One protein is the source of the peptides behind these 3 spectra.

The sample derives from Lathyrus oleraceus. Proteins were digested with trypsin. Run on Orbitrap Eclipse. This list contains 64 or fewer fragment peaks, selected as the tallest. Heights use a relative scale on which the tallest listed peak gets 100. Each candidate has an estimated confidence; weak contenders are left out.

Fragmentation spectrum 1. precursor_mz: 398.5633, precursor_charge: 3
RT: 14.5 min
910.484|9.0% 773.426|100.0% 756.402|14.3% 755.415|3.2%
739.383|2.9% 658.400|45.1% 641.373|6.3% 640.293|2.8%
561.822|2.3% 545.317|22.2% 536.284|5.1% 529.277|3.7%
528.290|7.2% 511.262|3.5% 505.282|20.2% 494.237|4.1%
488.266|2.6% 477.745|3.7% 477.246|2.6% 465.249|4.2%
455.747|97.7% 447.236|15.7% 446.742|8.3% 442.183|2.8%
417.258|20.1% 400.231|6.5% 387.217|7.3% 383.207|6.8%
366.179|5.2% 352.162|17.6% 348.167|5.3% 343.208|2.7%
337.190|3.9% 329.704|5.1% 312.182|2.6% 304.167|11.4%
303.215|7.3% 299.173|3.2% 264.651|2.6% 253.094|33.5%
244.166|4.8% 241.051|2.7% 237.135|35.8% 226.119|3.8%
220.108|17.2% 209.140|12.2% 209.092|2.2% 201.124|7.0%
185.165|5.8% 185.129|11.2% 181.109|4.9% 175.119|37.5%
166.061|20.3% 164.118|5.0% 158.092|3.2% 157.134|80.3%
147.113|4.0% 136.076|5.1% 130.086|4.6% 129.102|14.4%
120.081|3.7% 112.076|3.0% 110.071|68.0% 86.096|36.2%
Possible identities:
- AIVHDLQNKR: 0.99
Interpreted peaks:
y1+	175.119
y2+	303.215
y3+	417.258
y4+	545.317
y5+	658.400
y5++	329.704
y6+	773.426
y6++	387.217
y7+	910.484
y7++	455.747
y7+++	304.167
y8++	505.282
y8+++	337.190
y9++	561.822
b2+	185.129
b5+	536.284
y1-NH3+	158.092
y3-NH3+	400.231
y4-NH3+	528.290
y4-NH3++	264.651
y5-NH3+	641.373
y6-H2O+	755.415
y6-NH3+	756.402
y7-H2O++	446.742
y7-NH3++	447.236
a2+	157.134
internal VH-CO	209.140
internal VH	237.135
internal HD	253.094
internal VHD	352.162
internal HDL	366.179
internal IVHD	465.249
internal HDLQ	494.237
imm L/I	86.096
imm H	110.071

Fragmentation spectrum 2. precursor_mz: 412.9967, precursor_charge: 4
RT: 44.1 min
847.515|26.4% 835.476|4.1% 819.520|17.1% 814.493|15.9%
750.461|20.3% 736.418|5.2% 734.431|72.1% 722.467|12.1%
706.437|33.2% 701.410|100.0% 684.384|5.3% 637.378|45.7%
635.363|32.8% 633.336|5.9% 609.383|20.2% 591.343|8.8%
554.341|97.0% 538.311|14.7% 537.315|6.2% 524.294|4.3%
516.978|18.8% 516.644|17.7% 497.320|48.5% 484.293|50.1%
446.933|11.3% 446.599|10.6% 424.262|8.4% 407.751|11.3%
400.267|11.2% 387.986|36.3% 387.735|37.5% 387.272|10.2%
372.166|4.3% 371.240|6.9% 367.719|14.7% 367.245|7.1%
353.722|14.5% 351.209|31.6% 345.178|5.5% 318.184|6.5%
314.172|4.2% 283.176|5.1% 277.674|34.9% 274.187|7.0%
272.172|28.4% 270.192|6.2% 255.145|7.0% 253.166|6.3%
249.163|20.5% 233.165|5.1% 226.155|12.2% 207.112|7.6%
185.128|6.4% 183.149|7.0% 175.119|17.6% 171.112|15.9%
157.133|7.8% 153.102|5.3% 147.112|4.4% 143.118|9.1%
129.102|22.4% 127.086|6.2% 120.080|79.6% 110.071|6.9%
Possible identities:
- TPLRPGGGVIFGPKPR: 0.99
Interpreted peaks:
y1+	175.119
y2+	272.172
y3+	400.267
y4+	497.320
y4++	249.163
y5+	554.341
y5++	277.674
y6+	701.410
y6++	351.209
y7+	814.493
y7++	407.751
y12++	591.343
y13+++	446.599
y14+++	484.293
y15+++	516.644
y15++++	387.735
b5++	283.176
b9+	835.476
y2-NH3+	255.145
y5-NH3+	537.315
y6-NH3+	684.384
a2+	171.112
internal PK	226.155
internal LR	270.192
internal PLR	367.245
imm F	120.080
y15++++ isotope	387.986
y13+++ isotope	446.933
y15+++ isotope	516.978

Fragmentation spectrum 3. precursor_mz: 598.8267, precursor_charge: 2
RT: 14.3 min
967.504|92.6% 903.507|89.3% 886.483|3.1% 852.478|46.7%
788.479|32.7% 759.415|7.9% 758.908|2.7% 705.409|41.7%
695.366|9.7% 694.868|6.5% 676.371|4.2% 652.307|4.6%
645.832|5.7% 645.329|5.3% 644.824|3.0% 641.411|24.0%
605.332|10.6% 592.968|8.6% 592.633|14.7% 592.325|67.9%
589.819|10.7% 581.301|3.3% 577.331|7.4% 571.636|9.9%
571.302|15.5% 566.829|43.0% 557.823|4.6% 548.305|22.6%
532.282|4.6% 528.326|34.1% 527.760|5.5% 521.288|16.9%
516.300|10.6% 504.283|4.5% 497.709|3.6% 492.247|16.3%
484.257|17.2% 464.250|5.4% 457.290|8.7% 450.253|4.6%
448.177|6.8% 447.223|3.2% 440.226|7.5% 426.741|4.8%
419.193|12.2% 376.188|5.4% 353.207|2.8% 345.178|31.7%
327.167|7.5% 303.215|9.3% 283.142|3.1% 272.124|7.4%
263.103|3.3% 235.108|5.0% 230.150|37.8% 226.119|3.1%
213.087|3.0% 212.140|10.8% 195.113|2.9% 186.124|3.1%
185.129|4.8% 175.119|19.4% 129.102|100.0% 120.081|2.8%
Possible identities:
- TKDFIAAM(ox)KR: 0.99
Interpreted peaks:
y1+	175.119
y2+	303.215
y3+	450.253
y4+	521.288
y5+	592.325
y6+	705.409
y6++	353.207
y7+	852.478
y7++	426.741
y8+	967.504
y8++	484.257
y9++	548.305
b2+	230.150
b3+	345.178
b4+	492.247
b5+	605.332
b6+	676.371
y4-CH4SO+	457.290
y5-CH4SO+	528.326
y6-CH4SO+	641.411
y7-CH4SO+	788.479
y8-CH4SO+	903.507
b2-H2O+	212.140
b3-H2O+	327.167
a4+	464.250
precursor-CH4SO++	566.829
precursor-H2O++	589.819
internal IA	185.129
internal DF-CO	235.108
internal DF	263.103
internal DFI	376.188
internal DFIA	447.223
internal KDFI	504.283
imm F	120.081

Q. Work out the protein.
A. Large ribosomal subunit protein uL4c (KIW84_046333, A0A9D4XMU7, Pisum sativum).

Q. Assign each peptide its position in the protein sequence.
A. AIVHDLQNKR (89-98), TPLRPGGGVIFGPKPR (133-148), TKDFIAAMKR (190-199).

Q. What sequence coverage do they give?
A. Out of 313 residues, 36; that is 12%.